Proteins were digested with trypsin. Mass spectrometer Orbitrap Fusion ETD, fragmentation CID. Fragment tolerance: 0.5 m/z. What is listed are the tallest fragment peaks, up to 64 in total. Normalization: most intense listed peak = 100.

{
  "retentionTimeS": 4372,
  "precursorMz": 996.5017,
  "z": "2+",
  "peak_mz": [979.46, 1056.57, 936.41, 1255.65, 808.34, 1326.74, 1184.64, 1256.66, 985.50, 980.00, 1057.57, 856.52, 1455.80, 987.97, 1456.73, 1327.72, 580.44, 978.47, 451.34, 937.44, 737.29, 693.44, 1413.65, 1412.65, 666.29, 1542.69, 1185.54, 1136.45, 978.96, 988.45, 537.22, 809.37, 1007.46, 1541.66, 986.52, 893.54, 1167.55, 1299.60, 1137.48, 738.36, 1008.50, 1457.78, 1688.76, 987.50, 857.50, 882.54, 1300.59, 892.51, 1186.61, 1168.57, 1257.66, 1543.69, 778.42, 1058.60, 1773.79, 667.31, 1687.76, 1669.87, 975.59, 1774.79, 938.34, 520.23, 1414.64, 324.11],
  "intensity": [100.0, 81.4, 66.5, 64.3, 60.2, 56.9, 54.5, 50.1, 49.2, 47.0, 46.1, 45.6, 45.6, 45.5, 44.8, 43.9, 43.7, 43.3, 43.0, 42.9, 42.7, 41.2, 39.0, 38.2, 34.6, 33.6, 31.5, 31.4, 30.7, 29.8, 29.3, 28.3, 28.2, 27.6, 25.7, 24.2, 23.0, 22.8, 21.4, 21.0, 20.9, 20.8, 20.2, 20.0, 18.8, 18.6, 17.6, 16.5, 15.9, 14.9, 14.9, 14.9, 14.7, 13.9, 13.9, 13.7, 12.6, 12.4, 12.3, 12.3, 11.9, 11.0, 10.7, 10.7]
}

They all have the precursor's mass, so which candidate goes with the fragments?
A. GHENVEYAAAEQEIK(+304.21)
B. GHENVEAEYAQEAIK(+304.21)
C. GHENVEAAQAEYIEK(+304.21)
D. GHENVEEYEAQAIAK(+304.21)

Selected: C, GHENVEAAQAEYIEK(+304.21).

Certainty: secure
Interpreted peaks:
y1	451.34
y2	580.44
y3	693.44
y4	856.52
y5	985.50
y6	1056.57
y7	1184.64
y8	1255.65
y9	1326.74
y10	1455.80
y11 2+	778.42
b3	324.11
b5	537.22
b6	666.29
b7	737.29
b8	808.34
b9	936.41
b10	1007.46
b11	1136.45
b12	1299.60
b13	1412.65
b14	1541.66
y7-NH3	1167.55
b5-NH3	520.23
precursor-H2O 2+	987.97
precursor-NH3 2+	988.45
b6 isotope	667.31
b7 isotope	738.36
b8 isotope	809.37
y4 isotope	857.50
b9 isotope	937.44
y5 isotope	986.52
b10 isotope	1008.50
y6 isotope	1057.57
b11 isotope	1137.48
y7-NH3 isotope	1168.57
y7 isotope	1185.54
y8 isotope	1256.66
b12 isotope	1300.59
y9 isotope	1327.72
b13 isotope	1413.65
y10 isotope	1456.73